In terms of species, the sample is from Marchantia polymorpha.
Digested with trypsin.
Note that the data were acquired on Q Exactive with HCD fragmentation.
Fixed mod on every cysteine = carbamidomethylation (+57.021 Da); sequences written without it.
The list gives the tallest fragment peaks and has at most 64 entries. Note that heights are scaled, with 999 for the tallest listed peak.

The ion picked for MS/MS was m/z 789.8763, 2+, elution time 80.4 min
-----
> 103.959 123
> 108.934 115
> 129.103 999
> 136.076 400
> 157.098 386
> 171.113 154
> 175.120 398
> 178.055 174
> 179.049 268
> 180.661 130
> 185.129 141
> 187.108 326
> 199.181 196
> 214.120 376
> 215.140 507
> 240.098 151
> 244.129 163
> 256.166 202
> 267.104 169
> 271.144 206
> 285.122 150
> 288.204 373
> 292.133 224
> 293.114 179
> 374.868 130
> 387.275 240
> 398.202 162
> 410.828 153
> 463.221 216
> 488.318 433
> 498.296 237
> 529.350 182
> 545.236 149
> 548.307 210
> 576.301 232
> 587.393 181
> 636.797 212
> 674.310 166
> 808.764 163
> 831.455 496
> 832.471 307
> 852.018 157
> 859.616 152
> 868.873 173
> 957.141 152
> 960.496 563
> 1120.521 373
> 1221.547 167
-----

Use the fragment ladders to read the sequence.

The precursor at m/z 789.8763, charge 2+, has a neutral mass of 1577.738 Da.

Take water plus a proton (19.018) as the start and read the y series from the C-terminus:
y1 175.120: +156.102 = R
y2 288.204: +113.084 = L/I
y3 387.275: +99.071 = V
y4 488.318: +101.043 = T
y5 587.393: +99.075 = V
y7 831.455: +244.062 = a gap that may be D + E (this step gives no order)
y8 960.496: +129.041 = E
y9 1120.521: +160.025 = C(+57.02)
MH+ exceeds the last y ion by 458.22, corresponding to residues not identified by this step

b series read N-terminus first; origin at a proton (1.007):
b ion 157.098: +156.091 = a gap that may be R, or G + V (this step gives no order)
b ion 214.120: +57.022 = G
b ion 271.144: +57.024 = G

Across the two ladders, b 271.144 to the complement of y 1120.521: 188.09 = a gap that may be S + T (this step gives no order)

Sequence with mass gaps: <gap 156.091>GG<gap 188.09>CE<gap 244.062>VTVLR. L is written for L/I.

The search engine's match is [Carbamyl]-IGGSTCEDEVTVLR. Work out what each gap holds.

[Carbamyl]-I weighs 156.090, for the gap of 156.091.
ST weighs 188.080, for the gap of 188.09.
DE weighs 244.070, for the gap of 244.062.
The peptide's calculated mass is 1577.736 Da.

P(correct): 0.85
Labelled peaks: 129.103 (a1), 157.098 (b1), 175.120 (y1), 214.120 (b2), 271.144 (b3), 288.204 (y2), 387.275 (y3), 488.318 (y4), 587.393 (y5), 674.310 (y12-H2O++), 831.455 (y7), 960.496 (y8), 1120.521 (y9)